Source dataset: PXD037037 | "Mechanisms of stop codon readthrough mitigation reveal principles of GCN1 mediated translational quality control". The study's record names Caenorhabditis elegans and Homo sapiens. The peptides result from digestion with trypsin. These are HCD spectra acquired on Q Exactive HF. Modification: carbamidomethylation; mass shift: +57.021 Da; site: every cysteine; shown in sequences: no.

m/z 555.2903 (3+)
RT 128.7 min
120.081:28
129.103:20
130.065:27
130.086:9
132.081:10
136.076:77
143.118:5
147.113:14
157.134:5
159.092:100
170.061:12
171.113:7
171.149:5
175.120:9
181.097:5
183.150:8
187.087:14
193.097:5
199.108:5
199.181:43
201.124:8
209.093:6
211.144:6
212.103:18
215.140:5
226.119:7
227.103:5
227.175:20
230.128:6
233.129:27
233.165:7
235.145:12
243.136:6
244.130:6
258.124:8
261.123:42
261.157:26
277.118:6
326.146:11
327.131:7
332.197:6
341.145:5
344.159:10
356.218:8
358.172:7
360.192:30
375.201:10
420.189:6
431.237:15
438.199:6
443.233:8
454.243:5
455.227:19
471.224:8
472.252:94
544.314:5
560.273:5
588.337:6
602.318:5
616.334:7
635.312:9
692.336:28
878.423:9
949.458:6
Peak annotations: y1 +K 147.113, y2 +N 261.157, y3 +N 375.201, y4 +P 472.252, y5 +Y 635.312, y6 +G 692.336, y7 +W 878.423, y8 +A 949.458, b2 +II 227.175, b3 +E 356.218, b5 +PY 616.334, y1-H2O 129.103, y1-NH3 130.086, y2-NH3 244.130, y3-NH3 358.172, y4-H2O 454.243, y4-NH3 455.227, a2 199.181, a5 588.337, VA-CO internal 143.118, VA internal 171.113, EP-CO internal 199.108, EP-H2O internal 209.093, PN internal 212.103, IE-CO internal 215.140, EP internal 227.103, AW-CO internal 230.128, PY-CO internal 233.129, IE internal 243.136, AW internal 258.124, PY internal 261.123, PNN internal 326.146, PYV internal 360.192, imm. Y 136.076, imm. W 159.092
First choice: IIEPYVAWGYPNNK, near certain, 99%
Molecular formula: C80H114N18O21
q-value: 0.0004
Source protein: Large ribosomal subunit protein uL30 (rpl-7, O01802)
Residues: 131-144
Organism: Caenorhabditis elegans
Neutral mass: 1662.849 Da
Order not fixed by the main ion series: P4-Y5